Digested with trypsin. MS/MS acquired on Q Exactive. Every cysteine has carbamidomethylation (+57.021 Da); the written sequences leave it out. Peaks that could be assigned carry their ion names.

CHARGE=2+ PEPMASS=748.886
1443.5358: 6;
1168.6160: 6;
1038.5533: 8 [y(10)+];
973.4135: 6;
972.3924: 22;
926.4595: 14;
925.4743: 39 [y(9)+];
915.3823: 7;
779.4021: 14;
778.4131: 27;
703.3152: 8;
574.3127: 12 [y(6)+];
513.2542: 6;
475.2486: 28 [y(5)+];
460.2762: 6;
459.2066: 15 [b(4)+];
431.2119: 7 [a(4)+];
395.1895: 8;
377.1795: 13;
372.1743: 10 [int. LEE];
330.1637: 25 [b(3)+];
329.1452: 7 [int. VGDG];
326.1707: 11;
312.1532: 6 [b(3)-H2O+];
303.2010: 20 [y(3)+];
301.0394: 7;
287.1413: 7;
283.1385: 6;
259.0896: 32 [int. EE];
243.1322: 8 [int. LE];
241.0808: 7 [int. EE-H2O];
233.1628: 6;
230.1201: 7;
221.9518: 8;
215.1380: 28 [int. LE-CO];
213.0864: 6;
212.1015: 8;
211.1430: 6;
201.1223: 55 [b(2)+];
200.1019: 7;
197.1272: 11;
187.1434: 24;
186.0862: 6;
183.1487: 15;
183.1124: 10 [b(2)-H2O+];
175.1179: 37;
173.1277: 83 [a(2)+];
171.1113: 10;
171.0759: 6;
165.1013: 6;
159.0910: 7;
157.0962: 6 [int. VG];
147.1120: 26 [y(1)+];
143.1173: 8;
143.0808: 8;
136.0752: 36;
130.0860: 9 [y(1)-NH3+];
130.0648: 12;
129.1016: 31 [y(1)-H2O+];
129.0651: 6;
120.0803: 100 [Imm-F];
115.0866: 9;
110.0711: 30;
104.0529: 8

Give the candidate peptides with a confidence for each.
SLEEIFGFVGDGVK
Chance of being right: 90%
Runners-up: none found

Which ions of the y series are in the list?
y1, y3, y5, y6, y9 and y10.